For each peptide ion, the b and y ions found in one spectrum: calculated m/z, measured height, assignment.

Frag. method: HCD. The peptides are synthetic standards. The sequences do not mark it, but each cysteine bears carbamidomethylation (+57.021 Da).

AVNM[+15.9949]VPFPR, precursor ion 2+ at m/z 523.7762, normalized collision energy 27
171.113 0.12 <b2+>
175.119 0.02 <y1+>
258.650 0.01 <y4++>
272.172 0.08 <y2+>
285.156 0.09 <b3+>
381.702 0.01 <y6++>
419.240 0.04 <y3+>
432.191 0.18 <b4+>
438.723 0.22 <y7++>
488.258 0.03 <y8++>
516.293 1.00 <y4+>
531.260 0.08 <b5+>
615.361 0.20 <y5+>
628.312 0.01 <b6+>
762.397 0.09 <y6+>
775.381 0.01 <b7+>
872.433 0.01 <b8+>
876.440 0.25 <y7+>
975.508 0.01 <y8+>

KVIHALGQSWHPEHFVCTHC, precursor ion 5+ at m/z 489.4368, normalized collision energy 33
179.048 1.00 <y1+>
228.171 0.02 <b2+>
239.660 0.18 <b4++>
275.179 0.04 <b5++>
289.096 0.01 <y4++>
316.107 0.36 <y2+>
331.721 0.03 <b6++>
338.631 0.03 <y5++>
341.255 0.06 <b3+>
360.232 0.03 <b7++>
396.164 0.02 <y9+++>
412.165 0.04 <y6++>
417.155 0.13 <y3+>
424.261 0.02 <b8++>
441.850 0.02 <y10+++>
467.777 0.03 <b9++>
478.314 0.12 <b4+>
480.694 0.15 <y7++>
495.265 0.02 <b13+++>
532.887 0.02 <y12+++>
540.951 0.07 <b14+++>
545.216 0.03 <y8++>
549.351 0.07 <b5+>
577.186 0.38 <y4+>
593.742 0.27 <y9++>
594.581 0.05 <y14+++>
629.346 0.03 <b11++>
632.275 0.04 <y15+++>
655.954 0.02 <y16+++>
662.271 0.08 <y10++>
676.254 0.17 <y5+>
701.641 0.03 <y17+++>
719.456 0.01 <b7+>
742.394 0.06 <b13++>
755.311 0.02 <y11++>
798.827 0.05 <y12++>
810.923 0.03 <b14++>
823.323 0.08 <y6+>
891.367 0.06 <y14++>
934.547 0.02 <b9+>
960.381 0.03 <y7+>
1186.477 0.04 <y9+>

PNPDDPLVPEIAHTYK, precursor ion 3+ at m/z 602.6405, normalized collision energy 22
147.113 0.03 <y1+>
212.103 0.30 <b2+>
310.176 0.01 <y2+>
366.706 0.01 <y6++>
411.224 0.02 <y3+>
424.183 0.01 <b4+>
479.753 1.00 <y8++>
529.287 0.08 <y9++>
539.210 0.12 <b5+>
548.283 0.02 <y4+>
619.320 0.05 <y5+>
634.356 0.06 <y11++>
636.262 0.09 <b6+>
691.869 0.02 <y12++>
732.404 0.04 <y6+>
749.346 0.41 <b7+>
797.909 0.51 <y14++>
830.404 0.02 <b15++>
848.415 0.25 <b8+>
854.931 0.04 <y15++>
861.446 0.03 <y7+>
958.499 0.52 <y8+>
1057.568 0.03 <y9+>

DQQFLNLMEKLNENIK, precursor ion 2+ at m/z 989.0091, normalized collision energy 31
147.113 0.23 <y1+>
244.093 0.64 <b2+>
260.197 0.16 <y2+>
372.151 1.00 <b3+>
374.240 0.19 <y3+>
503.282 0.14 <y4+>
519.220 0.71 <b4+>
616.339 0.06 <y10++>
617.325 0.36 <y5+>
632.304 0.25 <b5+>
673.361 0.06 <y11++>
729.903 0.09 <y12++>
730.409 0.41 <y6+>
737.872 0.05 <b12++>
746.347 0.14 <b6+>
802.393 0.07 <b13++>
803.437 0.24 <y13++>
858.504 0.36 <y7+>
859.414 0.45 <b14++>
859.431 0.45 <b7+>
867.466 0.22 <y14++>
915.956 0.05 <b15++>
931.496 0.15 <y15++>
987.547 0.35 <y8+>
990.471 0.09 <b8+>
1118.587 0.57 <y9+>
1231.672 0.29 <y10+>
1247.609 0.02 <b10+>
1345.714 0.62 <y11+>
1360.693 0.10 <b11+>
1458.798 0.31 <y12+>
1474.736 0.03 <b12+>
1603.778 0.02 <b13+>
1605.867 0.16 <y13+>
1717.821 0.03 <b14+>
1733.925 0.02 <y14+>

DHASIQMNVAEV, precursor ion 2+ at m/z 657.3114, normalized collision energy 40
118.086 0.29 <y1+>
247.129 0.04 <y2+>
253.093 0.69 <b2+>
318.166 0.02 <y3+>
324.130 0.61 <b3+>
326.656 0.17 <b6++>
392.176 0.05 <b7++>
411.162 0.56 <b4+>
449.198 0.04 <b8++>
498.732 0.06 <b9++>
524.246 0.29 <b5+>
531.277 0.09 <y5+>
652.305 1.00 <b6+>
783.345 0.40 <b7+>
897.388 0.41 <b8+>
996.457 0.09 <b9+>

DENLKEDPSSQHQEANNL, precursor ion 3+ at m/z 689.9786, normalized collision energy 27
132.102 0.26 <y1+>
245.077 0.30 <b2+>
246.145 0.24 <y2+>
359.120 0.28 <b3+>
360.188 0.04 <y3+>
422.688 0.04 <b7++>
471.214 0.07 <b8++>
472.204 0.16 <b4+>
514.730 0.03 <b9++>
558.246 0.04 <b10++>
600.299 0.09 <b5+>
690.805 0.08 <b12++>
729.341 0.13 <b6+>
754.834 0.25 <b13++>
819.356 0.71 <b14++>
844.368 0.80 <b7+>
854.874 0.84 <b15++>
911.896 1.00 <b16++>
941.421 0.03 <b8+>
968.917 0.65 <b17++>
1028.453 0.05 <b9+>
1243.544 0.05 <b11+>
1380.603 0.03 <b12+>

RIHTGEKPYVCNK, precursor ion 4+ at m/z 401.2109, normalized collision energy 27
131.081 0.04 <y2++>
147.113 0.25 <y1+>
204.129 0.82 <b3++>
211.097 0.03 <y3++>
254.653 0.21 <b4++>
260.631 0.04 <y4++>
261.156 0.27 <y2+>
270.192 0.61 <b2+>
283.164 0.07 <b5++>
307.175 0.06 <b8+++>
347.685 0.13 <b6++>
361.530 0.12 <b9+++>
390.689 0.49 <y6++>
394.552 0.21 <b10+++>
399.197 0.15 <y10+++>
407.251 1.00 <b3+>
411.733 0.27 <b7++>
421.186 1.00 <y3+>
444.884 0.10 <y11+++>
447.896 0.07 <b11+++>
454.737 0.22 <y7++>
460.259 0.09 <b8++>
485.910 0.18 <b12+++>
508.299 0.05 <b4+>
520.255 0.88 <y4+>
541.791 0.16 <b9++>
547.769 0.69 <y9++>
565.320 0.05 <b5+>
591.325 0.26 <b10++>
598.292 0.63 <y10++>
671.340 0.12 <b11++>
683.318 0.39 <y5+>
694.363 0.28 <b6+>
780.371 0.77 <y6+>
822.458 0.04 <b7+>
908.466 0.04 <y7+>

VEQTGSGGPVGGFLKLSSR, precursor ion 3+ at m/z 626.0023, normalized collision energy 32
175.119 0.41 <y1+>
229.118 0.48 <b2+>
349.183 0.20 <y3+>
357.177 0.18 <b3+>
454.272 0.17 <y8++>
482.782 0.19 <y9++>
580.843 0.47 <y11++>
609.354 0.36 <y12++>
637.864 0.43 <y13++>
681.380 0.42 <y14++>
709.891 0.78 <y15++>
760.415 1.00 <y16++>
824.444 0.46 <y17++>
907.536 0.21 <y8+>
964.557 0.50 <y9+>

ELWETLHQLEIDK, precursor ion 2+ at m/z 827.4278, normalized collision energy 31
147.113 0.64 <y1+>
243.134 0.27 <b2+>
262.140 1.00 <y2+>
375.224 0.38 <y3+>
429.213 0.21 <b3+>
504.266 0.42 <y4+>
519.256 0.10 <b8++>
558.256 0.11 <b4+>
613.325 0.13 <y10++>
617.350 0.31 <y5+>
659.304 0.09 <b5+>
706.364 0.56 <y11++>
745.409 0.36 <y6+>
754.375 0.11 <b12++>
762.906 0.08 <y12++>
882.468 0.89 <y7+>
909.446 0.20 <b7+>
995.552 0.32 <y8+>
1037.505 0.38 <b8+>
1096.600 0.57 <y9+>
1150.589 0.19 <b9+>
1225.642 0.54 <y10+>
1279.632 0.21 <b10+>
1411.722 0.24 <y11+>
1507.743 0.09 <b12+>

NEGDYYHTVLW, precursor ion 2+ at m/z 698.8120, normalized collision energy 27
205.097 1.00 <y1+>
244.093 0.58 <b2+>
301.114 0.03 <b3+>
318.181 0.59 <y2+>
416.141 0.09 <b4+>
490.691 0.07 <b8++>
540.225 0.06 <b9++>
577.269 0.04 <y9++>
579.205 0.04 <b5+>
655.356 0.09 <y5+>
879.327 0.10 <b7+>
980.374 0.18 <b8+>
981.483 0.08 <y7+>
1079.443 0.52 <b9+>
1096.510 0.07 <y8+>
1153.531 0.54 <y9+>
1192.527 0.59 <b10+>

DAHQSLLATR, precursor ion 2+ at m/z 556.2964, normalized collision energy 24
175.119 0.03 <y1+>
187.071 0.01 <b2+>
276.167 0.04 <y2+>
324.130 0.29 <b3+>
347.204 0.08 <y3+>
452.189 0.19 <b4+>
460.288 0.09 <y4+>
463.264 1.00 <y8++>
498.783 0.25 <y9++>
539.221 0.04 <b5+>
573.372 0.09 <y5+>
652.305 0.05 <b6+>
660.404 0.39 <y6+>
765.389 0.05 <b7+>
788.462 0.43 <y7+>
836.426 0.04 <b8+>
925.521 0.03 <y8+>
937.474 0.01 <b9+>

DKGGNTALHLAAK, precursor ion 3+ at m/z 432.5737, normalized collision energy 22
145.097 0.04 <y3++>
147.113 0.14 <y1+>
218.150 0.04 <y2+>
244.129 0.09 <b2+>
270.169 0.08 <y5++>
287.135 0.03 <b6++>
289.187 0.05 <y3+>
322.654 0.05 <b7++>
326.711 0.05 <y6++>
362.229 0.03 <y7++>
402.271 0.11 <y4+>
447.725 0.09 <b9++>
469.775 0.04 <y9++>
498.285 0.03 <y10++>
504.267 0.08 <b10++>
526.796 1.00 <y11++>
539.330 0.19 <y5+>
539.786 0.11 <b11++>
573.263 0.13 <b6+>
575.304 0.18 <b12++>
644.300 0.07 <b7+>
652.414 0.25 <y6+>
723.451 0.07 <y7+>
757.384 0.03 <b8+>